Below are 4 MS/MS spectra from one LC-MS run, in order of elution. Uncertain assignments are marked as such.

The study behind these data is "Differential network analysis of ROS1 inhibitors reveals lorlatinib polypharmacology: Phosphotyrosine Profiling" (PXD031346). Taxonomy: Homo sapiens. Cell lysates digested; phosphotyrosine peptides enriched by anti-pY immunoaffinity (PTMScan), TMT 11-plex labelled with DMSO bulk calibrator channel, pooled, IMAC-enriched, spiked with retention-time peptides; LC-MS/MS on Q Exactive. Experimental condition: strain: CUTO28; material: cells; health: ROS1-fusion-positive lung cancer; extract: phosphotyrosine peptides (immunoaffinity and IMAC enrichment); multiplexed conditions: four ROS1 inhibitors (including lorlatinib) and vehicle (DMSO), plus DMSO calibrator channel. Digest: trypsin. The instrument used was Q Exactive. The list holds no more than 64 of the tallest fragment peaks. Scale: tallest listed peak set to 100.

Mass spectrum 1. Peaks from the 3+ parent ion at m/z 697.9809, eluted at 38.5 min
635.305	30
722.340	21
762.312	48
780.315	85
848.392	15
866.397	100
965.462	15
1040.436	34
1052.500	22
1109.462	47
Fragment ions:
- y7, 635.305
- y8, 722.340
- y10, 866.397
- y11, 965.462
- y12, 1052.500
- b4, 780.315
- b6, 1040.436
- y10-H2O, 848.392
- b4-H2O, 762.312
- b7-H2O, 1109.462
Putative peptide: [TMT6plex]-GY[Phospho]YSPYSVSGSGSTAGSR
How sure: 75%
Alternative assignments: [TMT6plex]-GYY[Phospho]SPYSVSGSGSTAGSR (prob. 15%)
Protein match: Plectin (PLEC, Q15149); Location: 4610-4627; Organism: Homo sapiens

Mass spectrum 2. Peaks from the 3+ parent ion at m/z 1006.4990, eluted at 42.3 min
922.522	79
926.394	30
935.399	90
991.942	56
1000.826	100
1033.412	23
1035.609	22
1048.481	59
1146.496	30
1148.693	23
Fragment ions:
- y6, 922.522
- y7, 1035.609
- y8, 1148.693
- b6, 1033.412
- b7, 1146.496
- b13^2, 935.399
- b14^2, 991.942
- b15^2, 1048.481
- b13-H2O^2, 926.394
- p-NH3^3, 1000.826
Putative peptide: [TMT6plex]-NTDY[Phospho]TELHQQNTDLIYQTGPK[TMT6plex]
How sure: 90%
Monoisotopic mass: 3016.4585 Da; Protein match: Golgin subfamily A member 5 (GOLGA5, Q8TBA6); Location: 39-59; Organism: Homo sapiens; Residues the ladder does not order: N1-E6, H8-D13, Y16-K21

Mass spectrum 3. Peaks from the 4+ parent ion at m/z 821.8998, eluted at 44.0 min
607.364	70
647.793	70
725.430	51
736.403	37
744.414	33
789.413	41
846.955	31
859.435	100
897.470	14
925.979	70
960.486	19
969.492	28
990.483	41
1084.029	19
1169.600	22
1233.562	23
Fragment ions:
- y4, 607.364
- y5, 736.403
- y9^2, 725.430
- y10^2, 846.955
- y11^2, 897.470
- y12^2, 925.979
- y13^2, 969.492
- y15^2, 1084.029
- b6, 744.414
- b7, 859.435
- b8, 990.483
- b10, 1233.562
- y13-H2O^2, 960.486
Putative peptide: [TMT6plex]-TGVAGEDMQDNSGTY[Phospho]GK[TMT6plex]IWEGSSK[TMT6plex]
How sure: 99%
Monoisotopic mass: 3283.5677 Da; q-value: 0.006; Protein match: Protein kinase C delta type (PRKCD, Q05655); Location: 320-343; Organism: Homo sapiens; Residues the ladder does not order: T1-E6, G16-W19, G21-K24

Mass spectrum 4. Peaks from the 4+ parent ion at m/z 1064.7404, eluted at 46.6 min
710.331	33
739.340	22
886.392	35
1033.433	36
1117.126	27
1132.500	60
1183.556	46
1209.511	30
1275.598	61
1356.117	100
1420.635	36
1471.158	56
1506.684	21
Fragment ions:
- y11, 1209.511
- y13^2, 710.331
- y22^2, 1275.598
- b5, 886.392
- b6, 1033.433
- b7, 1132.500
Putative peptide: [TMT6plex]-EGLNY[Phospho]M[Oxidation]VLATEC[Carbamidomethyl]GQGEEK[TMT6plex]SEGPLGSQESESC[Carbamidomethyl]GLR
How sure: 60%